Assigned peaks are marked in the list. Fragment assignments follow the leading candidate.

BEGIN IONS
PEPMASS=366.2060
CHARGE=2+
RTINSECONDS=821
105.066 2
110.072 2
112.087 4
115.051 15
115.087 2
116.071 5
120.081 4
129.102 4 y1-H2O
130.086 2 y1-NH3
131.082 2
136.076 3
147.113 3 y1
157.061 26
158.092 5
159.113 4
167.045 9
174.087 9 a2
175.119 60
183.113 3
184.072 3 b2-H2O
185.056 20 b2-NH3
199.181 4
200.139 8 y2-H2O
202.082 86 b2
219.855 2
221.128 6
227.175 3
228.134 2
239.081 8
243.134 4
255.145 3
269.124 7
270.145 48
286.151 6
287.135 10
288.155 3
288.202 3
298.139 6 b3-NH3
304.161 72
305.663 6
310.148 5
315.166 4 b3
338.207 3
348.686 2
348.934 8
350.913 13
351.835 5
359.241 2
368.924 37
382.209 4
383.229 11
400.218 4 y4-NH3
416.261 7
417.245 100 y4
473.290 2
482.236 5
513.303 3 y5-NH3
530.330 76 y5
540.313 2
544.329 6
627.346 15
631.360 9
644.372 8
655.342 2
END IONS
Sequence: NSLQAAK
Match confidence: uncertain
Lower-ranked matches: SNLQAAK - outside chance

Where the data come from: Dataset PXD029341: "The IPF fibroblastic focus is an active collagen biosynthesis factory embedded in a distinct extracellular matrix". Species of origin: Homo sapiens. Sample details: material: lung tissue, laser capture microdissected; clinical group: non-fibrotic control. For digestion, trypsin was used. For these measurements the instrument was Q Exactive HF and fragmentation was done by HCD.